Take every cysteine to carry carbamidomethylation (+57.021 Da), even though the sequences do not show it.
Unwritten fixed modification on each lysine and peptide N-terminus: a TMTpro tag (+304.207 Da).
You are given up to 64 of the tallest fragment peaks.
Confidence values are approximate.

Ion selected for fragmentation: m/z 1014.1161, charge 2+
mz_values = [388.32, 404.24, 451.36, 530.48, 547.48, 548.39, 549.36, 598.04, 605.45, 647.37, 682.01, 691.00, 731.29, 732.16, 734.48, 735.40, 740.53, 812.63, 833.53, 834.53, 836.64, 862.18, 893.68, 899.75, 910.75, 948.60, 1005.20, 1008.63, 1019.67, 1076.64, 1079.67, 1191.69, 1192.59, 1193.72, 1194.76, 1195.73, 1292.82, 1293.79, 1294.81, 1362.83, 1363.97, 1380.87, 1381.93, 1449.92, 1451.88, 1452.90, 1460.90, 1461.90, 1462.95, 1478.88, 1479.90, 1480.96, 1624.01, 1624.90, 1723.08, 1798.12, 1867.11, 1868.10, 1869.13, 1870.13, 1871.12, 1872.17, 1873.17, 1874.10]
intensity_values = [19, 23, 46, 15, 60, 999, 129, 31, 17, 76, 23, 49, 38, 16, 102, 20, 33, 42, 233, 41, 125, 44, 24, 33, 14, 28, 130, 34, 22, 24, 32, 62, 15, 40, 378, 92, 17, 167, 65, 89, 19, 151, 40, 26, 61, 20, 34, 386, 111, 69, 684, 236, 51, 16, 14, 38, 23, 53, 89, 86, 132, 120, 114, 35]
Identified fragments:
451.36 → y1
548.39 → y2
647.37 → y3
734.48 → y4
833.53 → y5
948.60 → y6
1019.67 → y7
1191.69 → y9
1624.01 → y10
812.63 → y10(2+)
404.24 → b1
836.64 → b2
893.68 → b3
1008.63 → b4
1079.67 → b5
1194.76 → b6
598.04 → b6(2+)
1293.79 → b7
1380.87 → b8
691.00 → b8(2+)
1479.90 → b9
740.53 → b9(2+)
530.48 → y2-18
1362.83 → b8-18
1461.90 → b9-18
1451.88 → a9
1005.20 → parent-18(2+)
549.36 → y2+i
735.40 → y4+i
834.53 → y5+i
1192.59 → y9+i
1195.73 → b6+i
1294.81 → b7+i
1363.97 → b8-18+i
1381.93 → b8+i
1462.95 → b9-18+i
1480.96 → b9+i
1624.90 → y10+i
Peptide candidates:
- VKGDADVSVPK (99%)
Theoretical neutral mass: 2026.2244 Da; Intensity explained: 80%; Protein's organism: Homo sapiens; Measured neutral mass: 2026.218 Da

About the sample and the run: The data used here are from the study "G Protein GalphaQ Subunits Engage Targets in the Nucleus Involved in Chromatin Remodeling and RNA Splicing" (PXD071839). Species of origin: Homo sapiens. The sample: strain: HEK293A; material: cells; extract: streptavidin pulldown of biotinylated proteins; multiplexed conditions: Galphaq(Q209L)-TurboID, Galphaq(wild type)-TurboID, TurboID-CaaX control. Protein cleavage by trypsin. Instrument: Orbitrap Fusion; fragmentation: CID. Fragment tolerance: 0.5 m/z.